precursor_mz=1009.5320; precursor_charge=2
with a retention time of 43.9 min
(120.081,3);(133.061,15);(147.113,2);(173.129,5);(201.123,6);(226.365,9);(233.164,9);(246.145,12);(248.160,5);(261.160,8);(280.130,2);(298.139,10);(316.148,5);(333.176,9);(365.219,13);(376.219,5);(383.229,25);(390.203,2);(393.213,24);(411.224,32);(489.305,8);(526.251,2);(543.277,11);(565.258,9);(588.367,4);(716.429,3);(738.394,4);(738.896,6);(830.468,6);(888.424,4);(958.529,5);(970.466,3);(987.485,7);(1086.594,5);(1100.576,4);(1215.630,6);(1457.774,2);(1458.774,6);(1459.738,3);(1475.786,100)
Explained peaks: {"261.160": "b2", "390.203": "b3", "888.424": "b7", "987.485": "b8", "1100.576": "b9", "1458.774": "b12", "970.466": "b8-NH3", "233.164": "a2", "120.081": "imm F"}
Suggested sequence: FLEQQNQVLETKWELL, 0.85; alternatively another sequence or form, 0.15
Mods: none | Formula: C93H144N22O28 | Precursor error: -1.3 ppm | Explained intensity: 11% | Bonds covered: 6 of 15 | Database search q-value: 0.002 | Observed mass: 2017.049 Da

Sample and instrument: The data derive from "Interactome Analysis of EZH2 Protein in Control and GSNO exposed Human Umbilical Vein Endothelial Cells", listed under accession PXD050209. Taxon: Homo sapiens. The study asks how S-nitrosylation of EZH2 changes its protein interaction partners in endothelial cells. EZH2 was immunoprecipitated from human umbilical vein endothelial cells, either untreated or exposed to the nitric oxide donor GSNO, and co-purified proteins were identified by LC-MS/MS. Enzyme: trypsin. Spectra from Orbitrap Exploris 240, fragmentation method HCD.